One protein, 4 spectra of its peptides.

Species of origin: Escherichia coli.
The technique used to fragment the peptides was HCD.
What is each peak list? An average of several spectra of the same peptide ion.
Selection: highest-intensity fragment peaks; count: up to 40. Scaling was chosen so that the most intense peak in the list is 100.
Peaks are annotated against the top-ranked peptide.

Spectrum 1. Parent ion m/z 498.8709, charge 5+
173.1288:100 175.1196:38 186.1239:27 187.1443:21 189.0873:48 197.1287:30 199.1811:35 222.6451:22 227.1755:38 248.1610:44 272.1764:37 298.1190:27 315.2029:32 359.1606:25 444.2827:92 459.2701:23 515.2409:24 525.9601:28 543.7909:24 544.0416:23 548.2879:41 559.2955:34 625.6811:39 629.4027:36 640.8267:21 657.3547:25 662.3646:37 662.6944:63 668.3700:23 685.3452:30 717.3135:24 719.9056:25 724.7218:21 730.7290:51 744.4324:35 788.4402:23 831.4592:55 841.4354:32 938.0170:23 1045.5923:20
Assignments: 248.1610: y2 | 444.2827: y4 | 222.6451: y4(2+) | 629.4027: y6 | 315.2029: y6(2+) | 744.4324: y7 | 831.4592: y8 | 1045.5923: y10 | 719.9056: y13(2+) | 788.4402: y14(2+) | 525.9601: y14(3+) | 938.0170: y16(2+) | 625.6811: y16(3+) | 668.3700: y17(3+) | 189.0873: b2
Possible peptides:
1) TSIWQWIHHQKTLSN(+0.98)GKPVTK, secure

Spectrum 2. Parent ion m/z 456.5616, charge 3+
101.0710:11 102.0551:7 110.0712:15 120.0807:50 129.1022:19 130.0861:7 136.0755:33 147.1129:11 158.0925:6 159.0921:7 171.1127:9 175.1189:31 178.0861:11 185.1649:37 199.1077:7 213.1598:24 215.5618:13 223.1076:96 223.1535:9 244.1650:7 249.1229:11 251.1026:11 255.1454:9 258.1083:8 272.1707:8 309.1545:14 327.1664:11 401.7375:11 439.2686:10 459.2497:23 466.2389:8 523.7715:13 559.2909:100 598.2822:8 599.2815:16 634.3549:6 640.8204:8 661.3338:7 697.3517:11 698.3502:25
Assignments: 175.1189: y1 | 272.1707: y2 | 401.7375: y6(2+) | 459.2497: y7(2+) | 523.7715: y8(2+) | 559.2909: y9(2+) | 640.8204: y10(2+) | 251.1026: b2 | 158.0925: y1-17 | 255.1454: y2-17 | 223.1076: a2 | 102.0551: imm(E) | 120.0807: imm(F) | 136.0755: imm(Y)
Possible peptides:
1) SYAEDRFNLPR, secure

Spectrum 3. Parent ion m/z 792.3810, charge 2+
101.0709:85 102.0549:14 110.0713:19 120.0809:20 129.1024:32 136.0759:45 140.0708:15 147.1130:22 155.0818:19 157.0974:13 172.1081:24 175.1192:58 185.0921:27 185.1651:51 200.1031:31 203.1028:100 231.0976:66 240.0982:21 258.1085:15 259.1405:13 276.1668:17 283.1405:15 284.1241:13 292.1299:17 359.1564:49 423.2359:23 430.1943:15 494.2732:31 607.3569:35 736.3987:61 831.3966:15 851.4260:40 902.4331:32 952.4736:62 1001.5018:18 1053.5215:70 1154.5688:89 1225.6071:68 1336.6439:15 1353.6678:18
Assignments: 175.1192: y1 | 276.1668: y2 | 423.2359: y3 | 494.2732: y4 | 607.3569: y5 | 736.3987: y6 | 851.4260: y7 | 952.4736: y8 | 1053.5215: y9 | 1154.5688: y10 | 1225.6071: y11 | 1353.6678: y12 | 231.0976: b2 | 359.1564: b3 | 430.1943: b4 | 259.1405: y2-17 | 1336.6439: y12-17 | 203.1028: a2 | 172.1081: int. QA-28 | 200.1031: int. QA | 240.0982: int. EQ-18 | 258.1085: int. EQ | 101.0709: imm(Q) | 102.0549: imm(E) | 120.0809: imm(F)
Possible peptides:
1) TEQATTTDELAFTR, secure

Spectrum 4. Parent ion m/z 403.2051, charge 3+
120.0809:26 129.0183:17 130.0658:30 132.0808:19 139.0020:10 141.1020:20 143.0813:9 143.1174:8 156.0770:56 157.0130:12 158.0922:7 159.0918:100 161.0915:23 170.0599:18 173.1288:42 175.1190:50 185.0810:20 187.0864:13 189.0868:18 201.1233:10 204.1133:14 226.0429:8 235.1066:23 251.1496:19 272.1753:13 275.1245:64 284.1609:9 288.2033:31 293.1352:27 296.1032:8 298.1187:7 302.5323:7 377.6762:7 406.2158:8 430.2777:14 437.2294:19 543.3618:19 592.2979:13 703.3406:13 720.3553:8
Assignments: 156.0770: y1 | 293.1352: y2 | 406.2158: y3 | 592.2979: y4 | 720.3553: y5 | 189.0868: b2 | 275.1245: y2-18 | 284.1609: b3-18 | 161.0915: a2 | 437.2294: int. WIH | 159.0918: imm(W)
Possible peptides:
1) TSIWQWIHH, secure

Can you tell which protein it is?
Malate synthase A (aceB, P08997).

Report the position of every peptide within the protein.
TEQATTTDELAFTR (2-15), SYAEDRFNLPR (230-240), TSIWQWIHH (456-464), TSIWQWIHHQKTLSNGKPVTK (456-476).

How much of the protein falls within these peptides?
Coverage 9% (46/533 residues).